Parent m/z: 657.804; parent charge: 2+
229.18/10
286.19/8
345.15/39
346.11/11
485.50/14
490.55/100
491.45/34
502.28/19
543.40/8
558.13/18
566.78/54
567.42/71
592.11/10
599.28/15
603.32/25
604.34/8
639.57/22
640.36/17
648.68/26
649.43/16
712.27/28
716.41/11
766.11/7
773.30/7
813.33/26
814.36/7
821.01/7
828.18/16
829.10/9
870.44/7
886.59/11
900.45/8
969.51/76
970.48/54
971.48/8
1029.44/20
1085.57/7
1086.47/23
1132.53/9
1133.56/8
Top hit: SHDC[Carbamidomethyl]VLTSEGPL, 0.99
Modified residues: carbamidomethylation on C4 | Formula: C54H87N15O21S | Calculated monoisotopic mass: 1313.5922 Da | Protein match: Pro-epidermal growth factor (EGF, P01133) | Protein positions: 409-420 | Organism: Homo sapiens | Measured neutral mass: 1313.593 Da | Specificity: one end was not made by the enzyme
Identified fragments: b6 = 712.27, b7 = 813.33, precursor-H2O++ = 648.68, y6 = 603.32, b10 = 1086.47, b9 = 1029.44, y5 = 502.28, b5 = 599.28, y7 = 716.41, y2 = 229.18, b8 = 900.45, y3 = 286.19, y6 M+1 = 604.34, b7 M+1 = 814.36

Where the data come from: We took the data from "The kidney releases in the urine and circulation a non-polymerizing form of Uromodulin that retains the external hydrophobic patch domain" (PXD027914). The sample was obtained from Homo sapiens. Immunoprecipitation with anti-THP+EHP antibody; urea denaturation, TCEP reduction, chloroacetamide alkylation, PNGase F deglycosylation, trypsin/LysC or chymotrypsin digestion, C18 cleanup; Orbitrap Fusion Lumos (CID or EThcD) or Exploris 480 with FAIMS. Enzymatic digestion was performed using chymotrypsin. Fragmentation technique: CID. The fragment scans are low resolution (about ±0.5 m/z).